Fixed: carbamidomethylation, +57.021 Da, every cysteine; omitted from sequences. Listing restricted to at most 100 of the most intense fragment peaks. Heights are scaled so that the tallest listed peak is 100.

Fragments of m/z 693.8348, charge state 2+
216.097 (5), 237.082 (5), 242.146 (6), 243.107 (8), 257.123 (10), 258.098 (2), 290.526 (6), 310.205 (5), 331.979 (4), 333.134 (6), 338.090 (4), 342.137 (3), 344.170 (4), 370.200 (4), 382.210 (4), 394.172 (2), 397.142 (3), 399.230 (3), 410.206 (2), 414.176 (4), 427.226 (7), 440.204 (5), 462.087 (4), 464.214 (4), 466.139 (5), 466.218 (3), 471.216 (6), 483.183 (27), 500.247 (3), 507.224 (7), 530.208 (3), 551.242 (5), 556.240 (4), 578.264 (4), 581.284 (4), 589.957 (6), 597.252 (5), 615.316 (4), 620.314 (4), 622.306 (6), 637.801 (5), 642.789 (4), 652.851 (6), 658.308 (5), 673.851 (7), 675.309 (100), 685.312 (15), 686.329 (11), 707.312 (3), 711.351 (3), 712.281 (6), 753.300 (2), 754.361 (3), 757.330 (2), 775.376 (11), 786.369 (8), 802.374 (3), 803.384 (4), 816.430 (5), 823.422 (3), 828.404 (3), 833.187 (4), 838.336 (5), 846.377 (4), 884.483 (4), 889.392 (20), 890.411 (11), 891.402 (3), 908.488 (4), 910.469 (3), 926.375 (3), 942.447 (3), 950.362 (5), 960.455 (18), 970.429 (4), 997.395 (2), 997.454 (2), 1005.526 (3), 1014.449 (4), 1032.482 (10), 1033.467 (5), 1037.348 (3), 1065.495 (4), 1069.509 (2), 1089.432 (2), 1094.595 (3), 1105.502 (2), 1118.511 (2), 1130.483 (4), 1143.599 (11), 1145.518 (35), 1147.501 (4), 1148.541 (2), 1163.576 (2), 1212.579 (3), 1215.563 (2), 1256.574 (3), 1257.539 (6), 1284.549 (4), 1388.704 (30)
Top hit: LQNAADVPANMDK, 99%
Molecular formula: C57H95N17O21S
Theoretical neutral mass: 1385.6609 Da
Precursor error: -4.2 ppm
Bond coverage: 6 of 12
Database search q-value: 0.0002
Protein's organism: Mus musculus
Stretches of unproven order: L1-Q2, N3-A4, D6-V7, N10-K13
Annotation: 242.15: b2, 257.12: int(NAA), 399.23: a4, 410.21: b4-NH3, 414.18: int(PANM), 427.23: b4, 507.22: y4, 578.26: y5, 675.31: y6, 685.31: prec-NH3(2+), 889.39: y8, 942.45: y9-H2O, 960.46: y9, 1014.45: y10-NH3, 1145.52: y11, 1256.57: y12-NH3

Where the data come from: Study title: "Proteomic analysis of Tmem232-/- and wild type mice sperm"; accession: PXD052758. The sample material stems from Mus musculus. Conditions of this sample: material: sperm from caudal epididymis; time: 8 weeks old; multiplexed genotypes: Tmem232 knockout and wild type. Protein cleavage by trypsin. Source instrument: timsTOF Pro. Peaks come from MaxQuant's processed lists, in which most multiply charged fragments are given as 1+.